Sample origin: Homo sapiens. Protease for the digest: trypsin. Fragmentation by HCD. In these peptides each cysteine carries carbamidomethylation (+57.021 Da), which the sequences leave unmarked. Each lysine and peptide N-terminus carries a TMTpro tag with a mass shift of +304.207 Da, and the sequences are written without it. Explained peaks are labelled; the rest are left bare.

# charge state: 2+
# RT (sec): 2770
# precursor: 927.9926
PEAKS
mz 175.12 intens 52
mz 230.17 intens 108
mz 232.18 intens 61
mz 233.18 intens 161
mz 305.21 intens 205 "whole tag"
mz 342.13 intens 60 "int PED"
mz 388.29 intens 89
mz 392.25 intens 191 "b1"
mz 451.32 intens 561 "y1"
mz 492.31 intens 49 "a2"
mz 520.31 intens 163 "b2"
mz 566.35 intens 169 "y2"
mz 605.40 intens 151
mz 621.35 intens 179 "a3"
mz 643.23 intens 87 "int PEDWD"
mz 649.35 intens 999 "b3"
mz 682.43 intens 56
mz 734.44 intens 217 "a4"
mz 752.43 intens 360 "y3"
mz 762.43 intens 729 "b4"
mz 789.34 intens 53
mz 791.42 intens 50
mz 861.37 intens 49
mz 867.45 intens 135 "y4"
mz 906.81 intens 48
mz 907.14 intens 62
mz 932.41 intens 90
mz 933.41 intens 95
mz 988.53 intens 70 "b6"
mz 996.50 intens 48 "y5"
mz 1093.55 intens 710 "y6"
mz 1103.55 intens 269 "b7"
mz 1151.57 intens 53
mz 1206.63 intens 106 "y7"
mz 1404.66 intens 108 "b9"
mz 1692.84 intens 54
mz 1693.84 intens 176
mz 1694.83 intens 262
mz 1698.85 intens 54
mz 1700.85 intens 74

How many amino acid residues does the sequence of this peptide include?
10 residues in total.

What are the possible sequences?
1. SQELPEDWDK (confident)

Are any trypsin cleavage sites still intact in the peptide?
No missed cleavages.

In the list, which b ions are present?
b1, b2, b3, b4, b6, b7 and b9.

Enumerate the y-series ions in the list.
y1, y2, y3, y4, y5, y6 and y7.